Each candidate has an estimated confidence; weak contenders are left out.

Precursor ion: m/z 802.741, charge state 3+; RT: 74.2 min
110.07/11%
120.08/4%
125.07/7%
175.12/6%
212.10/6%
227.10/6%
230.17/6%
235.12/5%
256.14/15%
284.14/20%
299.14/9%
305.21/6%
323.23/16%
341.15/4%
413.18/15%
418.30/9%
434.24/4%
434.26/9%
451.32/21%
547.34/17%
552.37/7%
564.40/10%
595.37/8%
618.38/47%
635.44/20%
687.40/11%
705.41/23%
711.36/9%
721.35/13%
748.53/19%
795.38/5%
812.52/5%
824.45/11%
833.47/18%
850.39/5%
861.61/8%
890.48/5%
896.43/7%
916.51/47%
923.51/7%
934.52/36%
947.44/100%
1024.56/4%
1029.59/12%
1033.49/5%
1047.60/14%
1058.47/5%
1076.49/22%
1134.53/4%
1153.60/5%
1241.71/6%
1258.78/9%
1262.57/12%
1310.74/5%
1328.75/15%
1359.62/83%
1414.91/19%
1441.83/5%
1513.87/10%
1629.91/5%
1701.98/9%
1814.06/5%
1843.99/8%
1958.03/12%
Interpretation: [TMTpro]-ELASQTLPWEPESAETTGR (0.99)
Modified residues: a TMTpro tag on the N-terminus; Theoretical neutral mass: 2405.2035 Da; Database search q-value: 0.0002; From protein: Scribble planar cell polarity protein (Scrib, A0ABK0LKA1); Position in protein: 1225-1243; Taxon: Rattus norvegicus; Residues whose order the peaks leave open: S13-E15, T16-G18
Assigned peaks:
110.07/11% = none
120.08/4% = none
125.07/7% = none
175.12/6% = y1
212.10/6% = none
227.10/6% = int(EP)
230.17/6% = none
235.12/5% = none
256.14/15% = int(PW-CO)
284.14/20% = int(PW)
299.14/9% = none
305.21/6% = whole tag
323.23/16% = none
341.15/4% = none
413.18/15% = int(PWE)
418.30/9% = none
434.24/4% = y4
434.26/9% = b1
451.32/21% = none
547.34/17% = b2
552.37/7% = none
564.40/10% = none
595.37/8% = none
618.38/47% = b3
635.44/20% = none
687.40/11% = b4-H2O
705.41/23% = b4
711.36/9% = none
721.35/13% = y7
748.53/19% = none
795.38/5% = none
812.52/5% = none
824.45/11% = none
833.47/18% = b5
850.39/5% = y8
861.61/8% = none
890.48/5% = none
896.43/7% = none
916.51/47% = b6-H2O
923.51/7% = none
934.52/36% = b6
947.44/100% = y9
1024.56/4% = none
1029.59/12% = b7-H2O
1033.49/5% = none
1047.60/14% = b7
1058.47/5% = y10-H2O
1076.49/22% = y10
1134.53/4% = none
1153.60/5% = none
1241.71/6% = none
1258.78/9% = none
1262.57/12% = y11
1310.74/5% = none
1328.75/15% = none
1359.62/83% = y12
1414.91/19% = none
1441.83/5% = none
1513.87/10% = none
1629.91/5% = none
1701.98/9% = none
1814.06/5% = none
1843.99/8% = none
1958.03/12% = none

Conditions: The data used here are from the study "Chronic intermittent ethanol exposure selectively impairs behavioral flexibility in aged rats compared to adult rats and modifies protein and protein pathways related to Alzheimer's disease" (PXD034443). In terms of species, the sample is from Rattus norvegicus. Recorded for this sample: material: hippocampus; time: young adult (8 weeks old at start); tmt mix: ethanol gavage and water gavage rats; fraction: 16. For digestion, trypsin was used. The mass spectrometer used for acquisition was Q Exactive HF.